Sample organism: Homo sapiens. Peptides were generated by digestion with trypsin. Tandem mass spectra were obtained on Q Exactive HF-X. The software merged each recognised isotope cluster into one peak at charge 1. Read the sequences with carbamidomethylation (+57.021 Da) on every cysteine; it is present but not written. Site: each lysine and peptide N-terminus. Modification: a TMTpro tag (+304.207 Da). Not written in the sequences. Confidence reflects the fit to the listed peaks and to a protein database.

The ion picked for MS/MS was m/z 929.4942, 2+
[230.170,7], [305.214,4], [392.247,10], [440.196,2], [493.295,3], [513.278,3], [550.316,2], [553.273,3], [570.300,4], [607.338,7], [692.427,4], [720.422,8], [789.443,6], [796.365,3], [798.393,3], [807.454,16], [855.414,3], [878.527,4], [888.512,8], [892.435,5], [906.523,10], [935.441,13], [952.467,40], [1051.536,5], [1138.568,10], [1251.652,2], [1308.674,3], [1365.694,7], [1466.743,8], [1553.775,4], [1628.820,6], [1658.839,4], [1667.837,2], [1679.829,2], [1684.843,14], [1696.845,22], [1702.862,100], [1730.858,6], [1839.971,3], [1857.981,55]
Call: STGGISVPGPMGPSGPR, 99%
Calculated mass: 1856.9739 Da
Matched intensity: 58%
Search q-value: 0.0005
Protein's organism: Homo sapiens
Observed mass: 1856.974 Da
Fragment annotation: 513.278 is y5 | 570.300 is y6 +G | 798.393 is y8 +PM | 855.414 is y9 +G | 952.467 is y10 +P | 1051.536 is y11 +V | 1138.568 is y12 +S | 1251.652 is y13 +I | 1308.674 is y14 +G | 1365.694 is y15 +G | 1466.743 is y16 +T | 392.247 is b1 +S | 493.295 is b2 +T | 550.316 is b3 +G | 607.338 is b4 +G | 720.422 is b5 +I | 807.454 is b6 +S | 906.523 is b7 +V | 553.273 is y6-NH3 | 935.441 is y10-NH3 | 789.443 is b6-H2O | 888.512 is b7-H2O | 692.427 is a5 | 878.527 is a7 | 1857.981 is parent | 440.196 is int(PGPMG) | 305.214 is tag ion